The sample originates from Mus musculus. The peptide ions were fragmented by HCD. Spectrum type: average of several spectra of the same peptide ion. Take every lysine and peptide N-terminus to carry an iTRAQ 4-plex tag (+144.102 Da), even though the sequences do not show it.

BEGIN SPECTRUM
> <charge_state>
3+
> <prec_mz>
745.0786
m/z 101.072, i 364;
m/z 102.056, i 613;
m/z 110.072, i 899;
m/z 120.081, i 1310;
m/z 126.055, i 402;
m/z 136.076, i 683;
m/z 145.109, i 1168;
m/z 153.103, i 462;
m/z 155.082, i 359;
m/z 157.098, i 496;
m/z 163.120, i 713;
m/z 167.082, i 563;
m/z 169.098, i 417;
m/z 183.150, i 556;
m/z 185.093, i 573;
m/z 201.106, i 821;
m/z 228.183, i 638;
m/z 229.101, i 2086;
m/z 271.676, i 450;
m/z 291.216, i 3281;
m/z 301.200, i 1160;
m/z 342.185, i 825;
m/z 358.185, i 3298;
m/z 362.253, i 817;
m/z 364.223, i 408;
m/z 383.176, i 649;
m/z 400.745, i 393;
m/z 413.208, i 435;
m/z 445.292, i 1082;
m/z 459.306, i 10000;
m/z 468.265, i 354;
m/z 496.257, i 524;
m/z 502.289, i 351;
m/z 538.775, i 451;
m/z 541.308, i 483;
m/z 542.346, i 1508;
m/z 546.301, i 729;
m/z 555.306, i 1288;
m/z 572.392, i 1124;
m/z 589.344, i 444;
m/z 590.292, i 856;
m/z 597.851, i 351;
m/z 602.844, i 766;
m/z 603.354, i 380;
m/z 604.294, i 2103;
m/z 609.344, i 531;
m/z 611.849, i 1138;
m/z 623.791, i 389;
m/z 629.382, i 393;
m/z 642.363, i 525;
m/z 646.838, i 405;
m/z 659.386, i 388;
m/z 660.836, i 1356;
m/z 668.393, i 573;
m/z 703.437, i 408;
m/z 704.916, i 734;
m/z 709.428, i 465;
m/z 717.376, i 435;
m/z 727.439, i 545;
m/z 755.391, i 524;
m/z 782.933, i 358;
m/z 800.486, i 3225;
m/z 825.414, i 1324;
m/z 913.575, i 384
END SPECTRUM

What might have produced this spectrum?
GSS[+79.9663]PKPPGMILPMIPAK
Posterior probability: 85%
Could also be: GS[+79.9663]SPKPPGMILPMIPAK (10%)
Positional isomers that this scan does not fully resolve.

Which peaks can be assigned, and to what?
459.31 y3
358.19 b3-H3PO4
291.22 y1
800.49 y6
604.29 b9²⁺
229.10 int. PM
660.84 b10²⁺
825.41 b5
555.31 b9-H3PO4²⁺
145.11 tag ion
611.85 b10-H3PO4²⁺
572.39 y4
342.19 int. LPM
201.11 int. PM-CO
362.25 y2
704.92 y12²⁺
383.18 int. PPGM
668.39 b11-H3PO4²⁺
727.44 b5-H3PO4
609.34 int. PPGMIL
496.26 int. PPGMI
538.78 b8²⁺
413.21 b5²⁺
717.38 b11²⁺
169.10 int. PA
364.22 b5-H3PO4²⁺
703.44 y5
400.75 y6²⁺
913.58 y7
155.08 int. PG